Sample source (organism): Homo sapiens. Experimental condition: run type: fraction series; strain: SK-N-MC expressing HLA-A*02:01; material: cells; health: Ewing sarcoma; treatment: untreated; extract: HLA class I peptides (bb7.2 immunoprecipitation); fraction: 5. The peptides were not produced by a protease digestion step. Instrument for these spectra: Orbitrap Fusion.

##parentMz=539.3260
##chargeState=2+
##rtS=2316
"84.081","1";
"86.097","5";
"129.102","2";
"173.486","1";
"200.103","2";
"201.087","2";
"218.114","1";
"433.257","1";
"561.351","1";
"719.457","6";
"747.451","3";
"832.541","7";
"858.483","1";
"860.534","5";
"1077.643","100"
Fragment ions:
y2: 218.11
b3: 433.26
b4: 561.35
b6: 747.45
b7: 860.53
y2-H2O: 200.10
y2-NH3: 201.09
a6: 719.46
a7: 832.54
prec: 1077.64
K-NH3 immonium: 84.08
L/I immonium: 86.10
Best hit: RIYKSVIQA
Confidence in the match: likely
Runners-up: RIYKSVLQA, long shot
Mass alone cannot separate the I and L versions.